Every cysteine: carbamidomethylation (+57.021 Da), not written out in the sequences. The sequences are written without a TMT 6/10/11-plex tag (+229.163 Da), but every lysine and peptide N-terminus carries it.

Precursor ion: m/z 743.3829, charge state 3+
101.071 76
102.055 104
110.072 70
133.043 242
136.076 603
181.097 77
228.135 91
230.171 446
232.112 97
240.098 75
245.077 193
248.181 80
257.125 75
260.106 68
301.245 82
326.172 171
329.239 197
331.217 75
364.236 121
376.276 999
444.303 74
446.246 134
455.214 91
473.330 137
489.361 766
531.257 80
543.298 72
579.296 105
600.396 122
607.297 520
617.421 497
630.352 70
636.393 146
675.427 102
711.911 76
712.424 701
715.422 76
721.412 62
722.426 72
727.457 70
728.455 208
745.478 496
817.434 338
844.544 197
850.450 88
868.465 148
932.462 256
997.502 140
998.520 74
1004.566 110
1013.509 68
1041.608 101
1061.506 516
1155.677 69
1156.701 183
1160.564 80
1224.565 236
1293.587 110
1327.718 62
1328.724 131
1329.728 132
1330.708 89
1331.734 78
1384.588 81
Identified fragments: 376.276 y1; 489.361 y2; 617.421 y3; 745.478 y4; 844.544 y5; 607.297 b3; 817.434 b5; 932.462 b6; 1061.506 b7; 1224.565 b8; 1384.588 b9; 600.396 y3-NH3; 728.455 y4-NH3; 543.298 b3-CH4SO; 868.465 b6-CH4SO; 997.502 b7-CH4SO; 1160.564 b8-CH4SO; 579.296 a3; 228.135 internal VQ; 232.112 internal CV-CO; 245.077 internal DE; 257.125 internal QQ; 260.106 internal CV; 326.172 internal PID; 455.214 internal EPID; 101.071 immonium Q; 102.055 immonium E; 133.043 immonium C(cam); 136.076 immonium Y; 230.171 cleaved tag
ID: M[+15.9949]TEPIDEYCVQQLK (very high)
Modifications: oxidation on M1; Molecular formula: C91[13C]8H160N20[15N]2O31S2; Theoretical neutral mass: 2227.1270 Da; Mass error: -0.1 ppm; Matched intensity: 67%; Backbone bonds with an ion: 10 of 13; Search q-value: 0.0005; Termini: one end was not made by the enzyme; Order not shown by the fragments: M1-E3, P4-I5

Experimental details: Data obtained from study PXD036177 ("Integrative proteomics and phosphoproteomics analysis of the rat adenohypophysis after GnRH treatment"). Taxonomy: Rattus norvegicus. Sample details: material: adenohypophysis; multiplexed conditions: negative control and GnRH (gonadorelin) treated. Proteins were proteolysed with trypsin. Instrument used: Q Exactive HF. Fragmentation used: HCD.